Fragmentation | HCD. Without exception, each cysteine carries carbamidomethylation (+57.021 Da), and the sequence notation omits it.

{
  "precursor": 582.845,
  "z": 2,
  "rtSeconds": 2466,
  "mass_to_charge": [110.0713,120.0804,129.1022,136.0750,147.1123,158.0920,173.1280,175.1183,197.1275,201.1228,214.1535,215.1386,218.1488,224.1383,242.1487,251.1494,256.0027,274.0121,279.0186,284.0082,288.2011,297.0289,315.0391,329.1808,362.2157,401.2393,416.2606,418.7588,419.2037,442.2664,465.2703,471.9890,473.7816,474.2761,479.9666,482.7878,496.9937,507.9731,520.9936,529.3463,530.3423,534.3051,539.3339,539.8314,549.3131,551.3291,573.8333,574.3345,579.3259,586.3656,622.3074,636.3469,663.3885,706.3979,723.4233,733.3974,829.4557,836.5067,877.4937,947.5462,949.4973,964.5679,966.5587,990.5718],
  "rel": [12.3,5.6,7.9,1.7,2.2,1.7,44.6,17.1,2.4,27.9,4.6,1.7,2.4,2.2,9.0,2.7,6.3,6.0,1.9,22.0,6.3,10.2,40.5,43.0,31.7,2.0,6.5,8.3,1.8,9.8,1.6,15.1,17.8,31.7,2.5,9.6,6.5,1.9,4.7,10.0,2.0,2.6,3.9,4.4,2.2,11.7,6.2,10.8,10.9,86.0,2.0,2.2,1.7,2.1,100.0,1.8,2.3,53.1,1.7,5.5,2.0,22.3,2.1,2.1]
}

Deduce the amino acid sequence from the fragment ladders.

Given a precursor m/z of 582.845 and a charge of 2+, the neutral mass equals 1163.675 Da.

y ions in order from the C-terminus, measured from water plus a proton (19.018):
y1 175.1183: +156.1005 = R
y2 288.2011: +113.0828 = L/I
y3 416.2606: +128.0595 = Q
y4 529.3463: +113.0857 = L/I
y5 586.3656: +57.0193 = G
y6 723.4233: +137.0577 = H
y7 836.5067: +113.0834 = L/I
y8 964.5679: +128.0612 = Q
Between the last y ion and the whole peptide (MH+): 200.11 = a gap (could be L/I + S, or T + V, in either order)

b series (read from the N-terminus; start 1.007, a proton):
b2 201.1228: +200.1155 = a gap (could be L/I + S, or T + V, in either order)
b3 329.1808: +128.0580 = Q
b4 442.2664: +113.0856 = L/I
b5 579.3259: +137.0595 = H
b6 636.3469: +57.0210 = G
b8 877.4937: +241.1468 = a gap (could be L/I + Q, in either order)
b9 990.5718: +113.0781 = L/I
Between the last b ion and the whole peptide (MH+ - H2O): 156.10 = R

Partial sequence: <gap 200.1155>QLHGLQLR. Leu and Ile weigh the same, so both are written L.

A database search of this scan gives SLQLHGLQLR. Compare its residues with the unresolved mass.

SL weighs 200.116, for the gap of 200.1155.
The whole peptide comes to 1163.677 Da, against 1163.675 measured.

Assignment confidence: very strong, 99%
Peak labels: 110.0713 imm H, 158.0920 y1-NH3, 173.1280 a2, 175.1183 y1, 201.1228 b2, 214.1535 int. LQ-CO, 242.1487 int. LQ, 251.1494 int. LH, 288.2011 y2, 329.1808 b3, 362.2157 y6²⁺, 416.2606 y3, 418.7588 y7²⁺, 442.2664 b4, 474.2761 y8-NH3²⁺, 482.7878 y8²⁺, 529.3463 y4, 539.3339 y9²⁺, 539.8314 y9²⁺+i, 551.3291 a5, 573.8333 parent-H2O²⁺, 574.3345 parent-NH3²⁺, 579.3259 b5, 586.3656 y5, 636.3469 b6, 706.3979 y6-NH3, 723.4233 y6, 836.5067 y7, 877.4937 b8, 947.5462 y8-NH3, 964.5679 y8, 990.5718 b9